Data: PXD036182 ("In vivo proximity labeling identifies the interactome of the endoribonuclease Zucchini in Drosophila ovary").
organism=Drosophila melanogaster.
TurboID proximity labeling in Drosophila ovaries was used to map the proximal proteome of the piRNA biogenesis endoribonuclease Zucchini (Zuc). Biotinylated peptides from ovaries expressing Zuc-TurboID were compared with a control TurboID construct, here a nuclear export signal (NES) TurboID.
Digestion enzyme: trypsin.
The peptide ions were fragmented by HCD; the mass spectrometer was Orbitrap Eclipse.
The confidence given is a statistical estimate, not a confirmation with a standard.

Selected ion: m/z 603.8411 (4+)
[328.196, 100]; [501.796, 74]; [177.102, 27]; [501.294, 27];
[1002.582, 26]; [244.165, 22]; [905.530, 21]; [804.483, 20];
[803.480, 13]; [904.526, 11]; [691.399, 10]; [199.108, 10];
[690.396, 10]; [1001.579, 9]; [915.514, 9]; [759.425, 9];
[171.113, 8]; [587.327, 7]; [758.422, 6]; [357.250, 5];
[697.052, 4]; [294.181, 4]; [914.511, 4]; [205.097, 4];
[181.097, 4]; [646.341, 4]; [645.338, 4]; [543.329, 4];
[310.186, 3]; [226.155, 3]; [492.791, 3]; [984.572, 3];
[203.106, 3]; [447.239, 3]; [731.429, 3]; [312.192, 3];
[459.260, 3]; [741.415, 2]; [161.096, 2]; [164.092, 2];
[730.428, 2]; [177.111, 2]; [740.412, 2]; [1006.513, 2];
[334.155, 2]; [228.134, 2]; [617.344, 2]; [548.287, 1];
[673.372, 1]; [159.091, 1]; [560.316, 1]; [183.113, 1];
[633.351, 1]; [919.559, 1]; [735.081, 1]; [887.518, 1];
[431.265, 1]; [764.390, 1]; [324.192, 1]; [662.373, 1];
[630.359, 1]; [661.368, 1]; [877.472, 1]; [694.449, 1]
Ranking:
1. [-17.0265]-QVIAELRMLQKIELMAKQMR [90%]
PTMs: cyclisation to pyroglutamate on the N-terminus
Theoretical neutral mass: 2411.3215 Da
Error: +5.7 ppm
Share of listed intensity explained: 5%
Cleavages seen: 8 of 19
Observed mass: 2411.335 Da
Stretches of unproven order: Q1-I3, L6-L9, Q10-I12, A16-R20
Ion assignments:
[328.196, 100] unassigned; [501.796, 74] unassigned; [177.102, 27] unassigned; [501.294, 27] unassigned;
[1002.582, 26] unassigned; [244.165, 22] unassigned; [905.530, 21] unassigned; [804.483, 20] unassigned;
[803.480, 13] unassigned; [904.526, 11] unassigned; [691.399, 10] unassigned; [199.108, 10] unassigned;
[690.396, 10] unassigned; [1001.579, 9] unassigned; [915.514, 9] unassigned; [759.425, 9] b13-H2O++;
[171.113, 8] unassigned; [587.327, 7] unassigned; [758.422, 6] unassigned; [357.250, 5] unassigned;
[697.052, 4] y17+++; [294.181, 4] unassigned; [914.511, 4] unassigned; [205.097, 4] unassigned;
[181.097, 4] unassigned; [646.341, 4] unassigned; [645.338, 4] unassigned; [543.329, 4] unassigned;
[310.186, 3] unassigned; [226.155, 3] unassigned; [492.791, 3] unassigned; [984.572, 3] unassigned;
[203.106, 3] unassigned; [447.239, 3] unassigned; [731.429, 3] unassigned; [312.192, 3] unassigned;
[459.260, 3] y11+++; [741.415, 2] unassigned; [161.096, 2] unassigned; [164.092, 2] unassigned;
[730.428, 2] unassigned; [177.111, 2] unassigned; [740.412, 2] unassigned; [1006.513, 2] y8;
[334.155, 2] unassigned; [228.134, 2] unassigned; [617.344, 2] unassigned; [548.287, 1] unassigned;
[673.372, 1] y16+++; [159.091, 1] unassigned; [560.316, 1] unassigned; [183.113, 1] a2;
[633.351, 1] y5; [919.559, 1] unassigned; [735.081, 1] unassigned; [887.518, 1] unassigned;
[431.265, 1] unassigned; [764.390, 1] y6; [324.192, 1] b3; [662.373, 1] unassigned;
[630.359, 1] y15+++; [661.368, 1] unassigned; [877.472, 1] y7; [694.449, 1] unassigned
Probably mixed in: GFPTLFWLPK/2 at m/z 603.34, with b2 205.10, y2 244.17, y3 357.25, y4 543.33, y5 690.40, y6 803.48, y7 904.53, y8 1001.58